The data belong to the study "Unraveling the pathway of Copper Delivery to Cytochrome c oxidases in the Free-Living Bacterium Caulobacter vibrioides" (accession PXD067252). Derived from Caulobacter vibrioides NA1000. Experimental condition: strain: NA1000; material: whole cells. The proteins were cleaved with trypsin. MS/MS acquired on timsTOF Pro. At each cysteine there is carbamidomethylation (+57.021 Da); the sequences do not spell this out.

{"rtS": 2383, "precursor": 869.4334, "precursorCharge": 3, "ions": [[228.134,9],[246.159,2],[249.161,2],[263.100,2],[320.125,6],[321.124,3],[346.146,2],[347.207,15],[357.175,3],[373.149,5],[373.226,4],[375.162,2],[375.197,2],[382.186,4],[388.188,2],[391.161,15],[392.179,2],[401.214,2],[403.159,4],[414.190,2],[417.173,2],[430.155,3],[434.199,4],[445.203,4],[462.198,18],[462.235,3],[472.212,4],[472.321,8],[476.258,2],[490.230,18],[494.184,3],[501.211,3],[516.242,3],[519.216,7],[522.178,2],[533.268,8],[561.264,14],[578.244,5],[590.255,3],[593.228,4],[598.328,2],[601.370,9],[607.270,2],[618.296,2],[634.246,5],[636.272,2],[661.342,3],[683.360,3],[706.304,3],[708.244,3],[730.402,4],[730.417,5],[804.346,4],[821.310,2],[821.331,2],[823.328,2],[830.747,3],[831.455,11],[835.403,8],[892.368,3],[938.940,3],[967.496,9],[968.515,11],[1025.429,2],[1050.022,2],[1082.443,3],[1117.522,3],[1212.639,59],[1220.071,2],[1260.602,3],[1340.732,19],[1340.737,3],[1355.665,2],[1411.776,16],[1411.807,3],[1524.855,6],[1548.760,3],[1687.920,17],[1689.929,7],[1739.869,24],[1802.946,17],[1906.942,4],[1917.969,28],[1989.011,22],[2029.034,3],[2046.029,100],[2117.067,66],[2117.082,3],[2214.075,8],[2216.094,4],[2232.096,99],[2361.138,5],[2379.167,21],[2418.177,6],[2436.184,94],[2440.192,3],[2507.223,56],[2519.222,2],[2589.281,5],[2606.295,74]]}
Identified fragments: y18 2046.029, y20 2232.096, y22 2436.184, prec 2606.295, y19 2117.067, y10 1212.639, y23 2507.223, y16 1917.969, y17 1989.011, y21 2379.167, y11 1340.732, b5 490.230, y14 1687.920, y15 1802.946, y12 1411.776, internal AGFD 391.161, b6 561.264, y7 831.455, y8 968.515, y5 601.370, b3 228.134, y4 472.321, y20-H2O 2214.075, y13 1524.855, y22-H2O 2418.177, internal GFD 320.125, b22 2361.138, internal PFH 382.186, y6 730.402, b9 804.346, internal KPF 373.226, a5 462.235, b18^2 938.940, b11 1082.443, y19-H2O^2 1050.022, internal DYL 392.179, y2 246.159
Potential peptides: {"VAGFDAGADDYLAKPFHTEELLAR": "99%"}
Calculated monoisotopic mass: 2605.2813 Da
Mass error: -1.1 ppm
Matched intensity: 77%
Bond coverage: 20 of 23
Neutral mass: 2605.278 Da
Residues the ladder does not order: P15-F16, A23-R24